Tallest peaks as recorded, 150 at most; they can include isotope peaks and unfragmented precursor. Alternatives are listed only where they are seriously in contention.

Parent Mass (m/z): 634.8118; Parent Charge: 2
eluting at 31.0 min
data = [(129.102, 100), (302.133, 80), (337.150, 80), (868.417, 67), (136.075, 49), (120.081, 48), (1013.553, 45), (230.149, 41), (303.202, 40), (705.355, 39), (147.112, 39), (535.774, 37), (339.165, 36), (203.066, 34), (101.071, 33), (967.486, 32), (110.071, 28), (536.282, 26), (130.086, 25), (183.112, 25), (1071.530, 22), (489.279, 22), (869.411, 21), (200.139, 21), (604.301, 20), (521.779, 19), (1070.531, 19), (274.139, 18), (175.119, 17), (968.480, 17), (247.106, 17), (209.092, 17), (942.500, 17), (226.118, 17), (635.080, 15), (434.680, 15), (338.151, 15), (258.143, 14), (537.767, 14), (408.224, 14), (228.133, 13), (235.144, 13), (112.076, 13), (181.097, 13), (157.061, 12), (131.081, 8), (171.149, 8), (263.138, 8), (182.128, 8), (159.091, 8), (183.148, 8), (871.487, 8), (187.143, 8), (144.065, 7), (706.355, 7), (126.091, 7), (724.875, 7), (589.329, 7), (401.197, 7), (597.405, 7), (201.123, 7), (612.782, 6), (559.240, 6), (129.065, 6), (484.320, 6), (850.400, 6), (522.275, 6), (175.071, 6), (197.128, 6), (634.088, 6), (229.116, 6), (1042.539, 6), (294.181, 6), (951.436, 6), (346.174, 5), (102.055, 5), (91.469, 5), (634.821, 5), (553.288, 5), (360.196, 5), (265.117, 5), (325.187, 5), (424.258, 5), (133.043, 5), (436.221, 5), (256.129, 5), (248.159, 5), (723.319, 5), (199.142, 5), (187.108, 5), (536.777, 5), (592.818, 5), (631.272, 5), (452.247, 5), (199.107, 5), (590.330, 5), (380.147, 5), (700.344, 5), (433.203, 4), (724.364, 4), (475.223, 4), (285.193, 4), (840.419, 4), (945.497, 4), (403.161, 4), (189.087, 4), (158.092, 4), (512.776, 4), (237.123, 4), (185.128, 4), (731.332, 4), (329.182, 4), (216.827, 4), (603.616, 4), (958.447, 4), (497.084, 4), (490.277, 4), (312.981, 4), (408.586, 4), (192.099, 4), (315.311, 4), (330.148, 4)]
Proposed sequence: SDVVYTDWK(fo)K (good, 90%)
Modifications: formylation on K9
Elemental formula: C58H85N13O19
Monoisotopic mass: 1267.6085 Da
Mass error: +0.5 ppm
Backbone bonds with an ion: 8 of 9
Protein: Alpha-1-acid glycoprotein 1 (ORM1, P02763)
Position in protein: 171-180
Neutral mass: 1267.609 Da
Order not fixed by the main ion series: S1-D2
Ion assignments: 147.112 [y1], 303.202 [y2], 489.279 [y3], 604.301 [y4], 705.355 [y5], 868.417 [y6], 967.486 [y7], 203.066 [b2], 302.133 [b3], 401.197 [b4], 129.102 [y1-H2O], 130.086 [y1-NH3], 285.193 [y2-H2O], 850.400 [y6-H2O], 175.071 [a2], 274.139 [a3], 380.147 [internal YTD], 403.161 [internal TDW], 136.075 [immonium Y], 159.091 [immonium W], 706.355 [y5 isotope]

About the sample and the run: The sample derives from Homo sapiens. Sample details: material: urine; time: within 72 hours of birth; extract: MStern Blotting tryptic digest. The digestion used trypsin. Instrument and fragmentation method: Q Exactive, HCD.